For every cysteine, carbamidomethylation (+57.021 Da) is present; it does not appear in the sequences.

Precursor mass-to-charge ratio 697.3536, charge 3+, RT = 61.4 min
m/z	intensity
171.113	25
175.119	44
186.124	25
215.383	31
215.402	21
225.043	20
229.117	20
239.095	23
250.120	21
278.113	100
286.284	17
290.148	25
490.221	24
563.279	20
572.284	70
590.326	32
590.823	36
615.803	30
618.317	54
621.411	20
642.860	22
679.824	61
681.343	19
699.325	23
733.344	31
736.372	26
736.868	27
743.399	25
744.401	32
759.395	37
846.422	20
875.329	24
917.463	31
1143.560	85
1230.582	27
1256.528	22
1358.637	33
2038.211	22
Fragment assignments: internal IG 171.11, y1 175.12, internal VE 229.12, a2 250.12, b2 278.11, y2 290.15, y4 490.22, y10-H2O++ 563.28, y10++ 572.28, y11++ 615.80, y5 618.32, y13++ 679.82, y6 733.34, y14++ 736.37, y14++ isotope 736.87, y7 846.42, y8 917.46, y10 1143.56, y11 1230.58, y13 1358.64
Peptide: YNVELIGASPEAIDKAEDR
How sure: 99%
Runners-up: none
Modified residues: none | Molecular formula: C90H144N24O33 | Theoretical neutral mass: 2089.0328 Da | Precursor mass error: +3.0 ppm | Bond coverage: 12 of 18 | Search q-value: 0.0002 | Measured neutral mass: 2089.039 Da

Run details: The sample was digested using trypsin. Acquisition: HCD on Q Exactive HF.